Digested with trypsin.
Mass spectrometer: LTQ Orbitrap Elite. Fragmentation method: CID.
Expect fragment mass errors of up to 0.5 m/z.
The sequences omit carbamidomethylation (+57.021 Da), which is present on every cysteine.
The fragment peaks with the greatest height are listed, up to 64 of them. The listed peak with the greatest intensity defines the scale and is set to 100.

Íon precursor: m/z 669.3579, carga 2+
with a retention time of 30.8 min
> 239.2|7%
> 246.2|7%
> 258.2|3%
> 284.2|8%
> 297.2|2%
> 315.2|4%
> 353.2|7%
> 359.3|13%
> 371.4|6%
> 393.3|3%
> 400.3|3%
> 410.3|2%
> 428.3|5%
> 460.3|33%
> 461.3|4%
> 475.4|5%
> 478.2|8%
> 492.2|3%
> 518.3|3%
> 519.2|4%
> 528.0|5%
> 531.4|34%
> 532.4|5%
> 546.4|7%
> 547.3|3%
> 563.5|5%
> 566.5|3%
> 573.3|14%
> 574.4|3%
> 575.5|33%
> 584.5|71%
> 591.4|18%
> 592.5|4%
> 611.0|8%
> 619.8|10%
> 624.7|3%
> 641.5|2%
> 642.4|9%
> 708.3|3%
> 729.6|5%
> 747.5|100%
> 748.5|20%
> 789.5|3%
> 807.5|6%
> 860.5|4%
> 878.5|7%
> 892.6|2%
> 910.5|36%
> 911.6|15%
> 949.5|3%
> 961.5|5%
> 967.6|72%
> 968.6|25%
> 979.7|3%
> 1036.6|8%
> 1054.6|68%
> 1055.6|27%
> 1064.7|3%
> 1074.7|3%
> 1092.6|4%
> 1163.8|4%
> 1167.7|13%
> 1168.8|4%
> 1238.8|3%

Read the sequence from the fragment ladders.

The precursor sits at m/z 669.3579 with charge 2+, so the neutral mass is 1336.701 Da.

Series: y; read from: C-terminus; start: water plus a proton (19.018):
y2 246.2: +227.2 = maybe A + R, or K/Q + V, or L/I + N; order not shown
y3 359.3: +113.1 = L/I
y4 460.3: +101.0 = T
y5 531.4: +71.1 = A
y7 747.5: +216.1 = maybe D + T, or E + S; order not shown
y8 910.5: +163.0 = Y
y9 967.6: +57.1 = G
y10 1054.6: +87.0 = S
y11 1167.7: +113.1 = L/I
y12 1238.8: +71.1 = A
Subtract the last y ion from the whole peptide (MH+): 98.9 = V

From a start of one proton (1.007), the b ions read from the N-terminal end:
b? 284.2: +283.2 = maybe P + W; order not shown
b? 371.4: +87.2 = S
b? 428.3: +56.9 = G
b? 591.4: +163.1 = Y
b? 807.5: +216.1 = maybe D + T, or E + S; order not shown
b? 878.5: +71.0 = A
b? 1092.6: +214.1 = maybe D + V, or L/I + T; order not shown
b? 1163.8: +71.2 = A
What is left from the last b ion to MH+ less water: 155.9 = R

From these steps alone: VALSGY{216.1}ATLAR. Each L may be isoleucine.

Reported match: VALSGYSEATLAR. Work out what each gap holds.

216.1 Da is SE, whose residues add up to 216.075.
Calculated mass 1336.699 Da; observed 1336.701 Da.

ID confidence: very strong
Fragment matches:
246.2: y_2
284.2: b_3
353.2: b_4-H2O
359.3: y_3
371.4: b_4
400.3: a_5
410.3: b_5-H2O
428.3: b_5
460.3: y_4
461.3: y_4 isotope
528.0: y_10++
531.4: y_5
532.4: y_5 isotope
573.3: b_6-H2O
574.4: b_6-H2O isotope
575.5: y_11-H2O++
584.5: y_11++
591.4: b_6
592.5: b_6 isotope
619.8: y_12++
642.4: y_6-H2O
747.5: y_7
748.5: y_7 isotope
789.5: b_8-H2O
807.5: b_8
860.5: b_9-H2O
878.5: b_9
910.5: y_8
911.6: y_8 isotope
949.5: y_9-H2O
961.5: b_10-H2O
967.6: y_9
968.6: y_9 isotope
1036.6: y_10-H2O
1054.6: y_10
1055.6: y_10 isotope
1074.7: b_11-H2O
1092.6: b_11
1163.8: b_12
1167.7: y_11
1168.8: y_11 isotope
1238.8: y_12